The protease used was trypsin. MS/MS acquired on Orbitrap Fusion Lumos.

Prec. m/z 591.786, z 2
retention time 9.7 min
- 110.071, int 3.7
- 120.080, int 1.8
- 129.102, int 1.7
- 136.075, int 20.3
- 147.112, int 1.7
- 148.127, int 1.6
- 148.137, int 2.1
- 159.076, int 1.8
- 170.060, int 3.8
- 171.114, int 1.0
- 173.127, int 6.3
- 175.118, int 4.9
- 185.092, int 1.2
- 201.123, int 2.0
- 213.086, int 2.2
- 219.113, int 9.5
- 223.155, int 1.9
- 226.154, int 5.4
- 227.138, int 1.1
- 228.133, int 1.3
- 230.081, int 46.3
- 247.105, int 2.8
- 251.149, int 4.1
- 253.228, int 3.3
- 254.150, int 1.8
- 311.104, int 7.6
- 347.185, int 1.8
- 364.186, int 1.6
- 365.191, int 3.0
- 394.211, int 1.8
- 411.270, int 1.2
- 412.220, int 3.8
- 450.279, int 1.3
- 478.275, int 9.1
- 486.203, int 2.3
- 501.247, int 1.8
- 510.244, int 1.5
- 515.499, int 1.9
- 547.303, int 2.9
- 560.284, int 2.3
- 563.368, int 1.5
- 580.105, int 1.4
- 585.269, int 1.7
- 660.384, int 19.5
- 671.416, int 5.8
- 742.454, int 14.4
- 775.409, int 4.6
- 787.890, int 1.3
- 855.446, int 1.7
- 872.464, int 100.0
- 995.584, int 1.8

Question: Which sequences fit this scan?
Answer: YM(+15.99)PDIC(+57.02)VIR
Assignment confidence: 99%

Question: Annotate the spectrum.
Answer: [(872.46, "y7"), (136.08, "immonium Y"), (660.38, "y5"), (311.10, "b2"), (175.12, "y1"), (775.41, "y6"), (547.30, "y4"), (247.11, "b2-CH4SO"), (486.20, "int(PDIC(+57.02))"), (213.09, "int(PD)"), (501.25, "y8-H2O 2+"), (855.45, "y7-NH3"), (585.27, "int(PDIC(+57.02)V)"), (185.09, "int(PD-CO)")]

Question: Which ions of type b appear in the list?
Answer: b2.

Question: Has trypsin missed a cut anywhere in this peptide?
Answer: There are none.

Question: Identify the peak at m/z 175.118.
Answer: mz=175.118; ion=y1; description=the last residue (R), charge 1+